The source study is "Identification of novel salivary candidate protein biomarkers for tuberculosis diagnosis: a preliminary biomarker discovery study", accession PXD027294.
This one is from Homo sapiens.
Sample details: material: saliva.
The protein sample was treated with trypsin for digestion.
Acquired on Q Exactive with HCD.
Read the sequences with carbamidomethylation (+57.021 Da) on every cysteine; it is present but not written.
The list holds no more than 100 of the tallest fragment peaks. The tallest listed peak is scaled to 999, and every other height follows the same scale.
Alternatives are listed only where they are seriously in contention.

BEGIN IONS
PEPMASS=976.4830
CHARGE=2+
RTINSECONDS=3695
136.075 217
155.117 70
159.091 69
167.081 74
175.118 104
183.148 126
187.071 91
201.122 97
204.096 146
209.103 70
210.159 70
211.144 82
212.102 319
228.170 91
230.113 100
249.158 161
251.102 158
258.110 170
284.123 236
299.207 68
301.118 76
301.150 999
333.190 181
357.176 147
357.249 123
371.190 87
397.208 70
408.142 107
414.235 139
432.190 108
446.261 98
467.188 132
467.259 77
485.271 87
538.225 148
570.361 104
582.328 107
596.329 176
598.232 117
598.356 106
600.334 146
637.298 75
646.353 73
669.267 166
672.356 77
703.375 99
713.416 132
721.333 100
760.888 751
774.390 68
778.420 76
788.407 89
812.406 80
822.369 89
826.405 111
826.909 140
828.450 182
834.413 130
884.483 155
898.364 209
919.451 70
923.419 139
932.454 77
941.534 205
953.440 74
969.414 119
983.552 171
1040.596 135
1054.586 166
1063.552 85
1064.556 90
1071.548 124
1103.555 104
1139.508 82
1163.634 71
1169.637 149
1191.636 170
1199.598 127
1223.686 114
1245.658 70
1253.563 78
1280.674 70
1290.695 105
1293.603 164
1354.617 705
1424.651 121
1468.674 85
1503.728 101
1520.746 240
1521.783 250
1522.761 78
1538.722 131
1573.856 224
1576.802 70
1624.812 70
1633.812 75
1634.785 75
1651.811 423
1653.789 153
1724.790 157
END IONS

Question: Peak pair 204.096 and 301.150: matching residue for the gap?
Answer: With a residue mass of 97.053, proline (P) matches the gap of 97.054.

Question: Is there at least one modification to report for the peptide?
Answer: No, none.

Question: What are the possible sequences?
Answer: KVADALTNAVAHVDDMPNA
Confidence in the match: high, 99%

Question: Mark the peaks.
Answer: y2-NH3 = 187.07, y2 = 204.10, internal AH = 209.10, b2-H2O = 210.16, b2-NH3 = 211.14, internal PN = 212.10, b2 = 228.17, internal ADA = 258.11, y3-NH3 = 284.12, b3 = 299.21, y3 = 301.15, internal VADA = 357.18, internal ADAL = 371.19, b4-NH3 = 397.21, b4 = 414.24, y4 = 432.19, internal HVDD = 467.19, b5-H2O = 467.26, b5 = 485.27, a6 = 570.36, b12++ = 596.33, b6 = 598.36, b14++ = 703.38, b15++ = 760.89, b16++ = 826.41, b16++ 13C = 826.91, b9 = 884.48, y8 = 898.36, y9 = 969.41, b10 = 983.55, b11 = 1054.59, y11 = 1139.51, b12 = 1191.64, y12 = 1253.56, y13 = 1354.62, b15-NH3 = 1503.73, y15 = 1538.72, b16-H2O = 1633.81, b16-NH3 = 1634.79, b16 = 1651.81, y17 = 1724.79

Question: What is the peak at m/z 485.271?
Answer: The peak at m/z 485.271 belongs to b5, i.e. the first 5 residues (KVADA), charge 1+.

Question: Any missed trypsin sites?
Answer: After K1; 1 in total.